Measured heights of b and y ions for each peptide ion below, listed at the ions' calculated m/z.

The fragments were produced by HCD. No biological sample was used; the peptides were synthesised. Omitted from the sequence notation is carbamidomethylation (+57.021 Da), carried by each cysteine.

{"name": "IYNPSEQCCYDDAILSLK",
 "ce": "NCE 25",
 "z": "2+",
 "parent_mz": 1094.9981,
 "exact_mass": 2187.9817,
 "x": [147.113, 260.197, 277.155, 347.229, 391.198, 460.313, 573.397, 575.282, 644.434, 704.325, 759.461, 832.384, 851.377, 874.488, 899.903, 956.924, 992.414, 1037.551, 1038.456, 1197.582, 1357.613, 1485.671, 1614.714, 1616.599, 1701.746, 1729.683, 1798.799, 1912.842],
 "ab": [3, 4, 11, 15, 14, 15, 4, 2, 5, 5, 4, 5, 1, 6, 100, 39, 2, 5, 3, 9, 13, 11, 5, 2, 3, 1, 11, 1],
 "annotation": ["y1", "y2", "b2", "y3", "b3", "y4", "y5", "b5", "y6", "b6", "y7", "b7", "y14++", "y8", "y15++", "y16++", "b8", "y9", "y17++", "y10", "y11", "y12", "y13", "b13", "y14", "b14", "y15", "y16"]}

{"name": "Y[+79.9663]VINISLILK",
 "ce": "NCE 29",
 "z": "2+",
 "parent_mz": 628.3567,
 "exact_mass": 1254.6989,
 "x": [147.113, 260.197, 343.105, 373.281, 456.189, 570.232, 573.397, 683.316, 686.481, 800.524, 913.608],
 "ab": [16, 19, 66, 5, 8, 7, 42, 14, 30, 100, 78],
 "annotation": ["y1", "y2", "b2", "y3", "b3", "b4", "y5", "b5", "y6", "y7", "y8"]}

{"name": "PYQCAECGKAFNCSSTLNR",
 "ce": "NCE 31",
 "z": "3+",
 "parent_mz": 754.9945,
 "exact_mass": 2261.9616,
 "x": [175.119, 261.123, 289.162, 389.182, 402.246, 503.294, 549.213, 583.242, 590.326, 620.250, 649.320, 677.358, 677.830, 757.846, 822.367, 837.388, 857.885, 937.901, 951.431, 1001.930, 1083.462, 1098.500, 1169.537, 1354.653, 1514.684],
 "ab": [22, 52, 7, 52, 15, 12, 14, 14, 29, 8, 7, 51, 18, 34, 13, 56, 29, 100, 59, 49, 40, 62, 68, 13, 6],
 "annotation": ["y1", "b2", "y2", "b3", "y3", "y4", "b4", "b10++", "y5", "b5", "y11++", "y6", "y12++", "y13++", "y14++", "y7", "y15++", "y16++", "y8", "y17++", "y18++", "y9", "y10", "y12", "y13"]}

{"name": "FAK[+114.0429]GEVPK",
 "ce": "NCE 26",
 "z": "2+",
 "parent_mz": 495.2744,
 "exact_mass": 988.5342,
 "x": [147.113, 219.113, 244.166, 343.234, 386.222, 421.740, 461.251, 472.277, 518.272, 529.298, 647.315, 746.383, 771.436, 842.473],
 "ab": [9, 29, 100, 16, 36, 32, 44, 4, 2, 67, 13, 60, 81, 30],
 "annotation": ["y1", "b2", "y2", "y3", "y6++", "y7++", "b3", "y4", "b4", "y5", "b5", "b6", "y6", "y7"]}

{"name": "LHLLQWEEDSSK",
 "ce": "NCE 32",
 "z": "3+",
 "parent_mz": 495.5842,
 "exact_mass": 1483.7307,
 "x": [147.113, 234.145, 251.150, 303.192, 321.177, 364.234, 436.204, 440.688, 477.318, 565.246, 605.377, 694.289, 791.456, 880.368, 920.499],
 "ab": [12, 18, 75, 1, 39, 100, 31, 1, 45, 87, 54, 62, 19, 40, 1],
 "annotation": ["y1", "y2", "b2", "b5++", "y3", "b3", "y4", "y7++", "b4", "y5", "b5", "y6", "b6", "y7", "b7"]}